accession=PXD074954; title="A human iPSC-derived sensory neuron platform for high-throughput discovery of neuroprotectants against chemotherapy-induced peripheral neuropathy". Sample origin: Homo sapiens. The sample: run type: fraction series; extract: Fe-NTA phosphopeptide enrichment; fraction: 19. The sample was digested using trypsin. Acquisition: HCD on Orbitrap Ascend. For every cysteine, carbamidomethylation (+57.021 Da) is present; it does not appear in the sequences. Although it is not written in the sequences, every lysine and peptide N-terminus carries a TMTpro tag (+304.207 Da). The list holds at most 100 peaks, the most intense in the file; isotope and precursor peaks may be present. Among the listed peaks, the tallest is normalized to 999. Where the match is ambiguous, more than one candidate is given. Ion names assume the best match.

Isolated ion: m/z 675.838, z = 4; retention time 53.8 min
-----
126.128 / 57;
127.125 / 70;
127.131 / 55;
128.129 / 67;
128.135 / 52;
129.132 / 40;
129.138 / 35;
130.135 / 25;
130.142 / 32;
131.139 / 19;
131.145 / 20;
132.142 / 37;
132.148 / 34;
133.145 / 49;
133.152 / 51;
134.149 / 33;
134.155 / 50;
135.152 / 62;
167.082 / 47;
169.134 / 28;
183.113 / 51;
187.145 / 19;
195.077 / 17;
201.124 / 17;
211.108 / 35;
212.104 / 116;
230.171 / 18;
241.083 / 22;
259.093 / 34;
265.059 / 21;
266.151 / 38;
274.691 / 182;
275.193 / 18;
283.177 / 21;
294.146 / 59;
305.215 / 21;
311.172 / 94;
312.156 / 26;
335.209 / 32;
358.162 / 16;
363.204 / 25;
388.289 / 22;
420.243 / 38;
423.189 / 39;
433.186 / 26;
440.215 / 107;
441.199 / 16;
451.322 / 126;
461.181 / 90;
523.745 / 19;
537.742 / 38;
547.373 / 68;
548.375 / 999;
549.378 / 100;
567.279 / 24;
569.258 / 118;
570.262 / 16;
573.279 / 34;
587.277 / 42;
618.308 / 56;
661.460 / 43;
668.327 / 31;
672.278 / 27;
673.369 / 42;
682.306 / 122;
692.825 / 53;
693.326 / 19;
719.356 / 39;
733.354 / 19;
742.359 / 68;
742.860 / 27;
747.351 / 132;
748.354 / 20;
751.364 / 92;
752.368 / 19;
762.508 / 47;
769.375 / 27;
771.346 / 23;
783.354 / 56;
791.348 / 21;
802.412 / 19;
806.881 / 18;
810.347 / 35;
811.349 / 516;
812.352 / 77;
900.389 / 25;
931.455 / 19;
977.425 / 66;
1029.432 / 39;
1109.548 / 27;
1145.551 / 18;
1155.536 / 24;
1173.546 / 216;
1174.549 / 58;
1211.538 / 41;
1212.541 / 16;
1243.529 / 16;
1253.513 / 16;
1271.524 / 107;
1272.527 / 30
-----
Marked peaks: 451.322: y1 +K; 548.375: y2 +P; 274.691: y2++; 661.460: y3 +L; 762.508: y4 +T; 420.243: b1 +D; 567.279: b2 +M(+15.99); 682.306: b3 +D; 811.349: b4 +E; 1271.524: b8; 618.308: b3-CH4SO; 747.351: b4-CH4SO; 977.425: b6-H3PO4; 1173.546: b8-H3PO4; 1253.513: b8-H2O; 783.354: a4; 1243.529: a8; 183.113: int VT-H2O; 201.124: int VT; 212.104: int PN; 241.083: int EE-H2O; 259.093: int EE; 265.059: int PS(+79.97); 311.172: int VPN; 358.162: int VEE; 440.215: int PNVE; 461.181: int PS(+79.97)PV; 569.258: int PNVEE; 668.327: int PNVEEV; 672.278: int PS(+79.97)PVPN; 305.215: intact tag; 126.128: reporter ion; 127.125: reporter ion; 127.131: reporter ion; 128.129: reporter ion; 128.135: reporter ion; 129.132: reporter ion; 129.138: reporter ion; 130.135: reporter ion; 130.142: reporter ion; 131.139: reporter ion; 131.145: reporter ion; 132.142: reporter ion; 132.148: reporter ion; 133.145: reporter ion; 133.152: reporter ion; 134.149: reporter ion; 134.155: reporter ion; 135.152: reporter ion; 275.193: y2++ 13C; 549.378: y2 13C; 570.262: int PNVEE 13C; 748.354: b4-CH4SO 13C; 812.352: b4 13C; 1174.549: b8-H3PO4 13C; 1272.527: b8 13C
Hits:
- DM(+15.99)DEPS(+79.97)PVPNVEEVTLPK (very high)
Mods: oxidation on M2 and phosphorylation on S6
Formula: C102[13C]14H189N22[15N]4O42PS
Calculated monoisotopic mass: 2699.3262 Da
Share of listed intensity explained: 77%
Cleavages seen: 9 of 17
From protein: SWI/SNF complex subunit SMARCC2 (SMARCC2, Q8TAQ2)
Protein's organism: Homo sapiens